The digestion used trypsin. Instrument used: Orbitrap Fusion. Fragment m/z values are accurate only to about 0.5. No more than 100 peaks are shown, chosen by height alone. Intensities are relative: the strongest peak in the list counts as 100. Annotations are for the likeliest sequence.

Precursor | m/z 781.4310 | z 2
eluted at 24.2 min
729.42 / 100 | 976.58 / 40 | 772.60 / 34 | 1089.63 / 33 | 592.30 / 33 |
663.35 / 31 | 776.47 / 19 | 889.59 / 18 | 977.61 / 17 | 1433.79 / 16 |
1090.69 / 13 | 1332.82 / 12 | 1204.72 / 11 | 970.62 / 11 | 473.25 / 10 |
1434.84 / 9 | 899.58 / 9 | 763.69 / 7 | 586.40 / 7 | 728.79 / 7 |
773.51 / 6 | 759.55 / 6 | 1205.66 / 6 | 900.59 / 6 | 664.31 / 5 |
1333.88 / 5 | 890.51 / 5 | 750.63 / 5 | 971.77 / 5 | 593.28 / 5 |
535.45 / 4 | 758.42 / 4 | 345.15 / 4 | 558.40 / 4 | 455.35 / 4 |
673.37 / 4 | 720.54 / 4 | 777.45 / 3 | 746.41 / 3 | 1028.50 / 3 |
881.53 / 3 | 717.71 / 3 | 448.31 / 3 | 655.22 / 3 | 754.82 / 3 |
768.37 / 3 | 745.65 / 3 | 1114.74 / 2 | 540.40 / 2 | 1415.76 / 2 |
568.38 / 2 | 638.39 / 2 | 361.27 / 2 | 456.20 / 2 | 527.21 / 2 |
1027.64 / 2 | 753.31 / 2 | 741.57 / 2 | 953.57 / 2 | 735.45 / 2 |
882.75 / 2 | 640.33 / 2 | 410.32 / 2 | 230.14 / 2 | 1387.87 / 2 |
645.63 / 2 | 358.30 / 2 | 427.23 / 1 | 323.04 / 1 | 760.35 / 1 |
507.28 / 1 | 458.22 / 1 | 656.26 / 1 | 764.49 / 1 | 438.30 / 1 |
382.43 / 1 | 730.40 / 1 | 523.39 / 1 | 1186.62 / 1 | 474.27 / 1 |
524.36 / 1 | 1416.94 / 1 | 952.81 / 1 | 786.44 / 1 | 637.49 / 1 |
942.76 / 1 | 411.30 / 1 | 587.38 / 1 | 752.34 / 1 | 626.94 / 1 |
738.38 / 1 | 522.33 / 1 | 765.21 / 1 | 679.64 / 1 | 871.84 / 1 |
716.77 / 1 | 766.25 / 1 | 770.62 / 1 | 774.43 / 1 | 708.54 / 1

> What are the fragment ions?
y(3) = 361.27, y(4) = 448.31, b(4)-H2O = 455.35, b(4) = 473.25, b(4) 13C = 474.27, y(5) = 535.45, a(5) = 558.40, b(5)-H2O = 568.38, b(5) = 586.40, b(5) 13C = 587.38, y(6) = 592.30, y(6) 13C = 593.28, y(7) = 663.35, y(7) 13C = 664.31, b(6) = 673.37, y(8)-H2O = 758.42, b(7)-H2O = 768.37, parent-H2O^2 = 772.60, y(8) = 776.47, y(8) 13C = 777.45, b(8)-H2O = 881.53, y(9) = 889.59, y(9) 13C = 890.51, b(8) = 899.58, b(8) 13C = 900.59, b(9) = 970.62, b(9) 13C = 971.77, y(10) = 976.58, y(10) 13C = 977.61, y(11) = 1089.63, y(11) 13C = 1090.69, b(11) = 1114.74, y(12) = 1204.72, y(12) 13C = 1205.66, y(13) = 1332.82, y(13) 13C = 1333.88, y(14)-H2O = 1415.76, y(14)-H2O 13C = 1416.94, y(14) = 1433.79, y(14) 13C = 1434.84

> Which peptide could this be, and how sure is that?
KTQDLSILAGSSSVR
Certainty: secure
Alternative assignments: none found

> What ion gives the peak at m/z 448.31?
The ion y(4) accounts for m/z 448.31: the last 4 residues (SSVR), charge 1+.

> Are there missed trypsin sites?
No cut occurred after K1, so the count is 1.

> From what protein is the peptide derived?
Glucose-1-phosphate adenylyltransferase subunit GlgD (glgD, A0AAC9QTD6), residues 80 to 94.

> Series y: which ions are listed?
y3, y4, y5, y6, y7, y8, y9, y10, y11, y12, y13 and y14.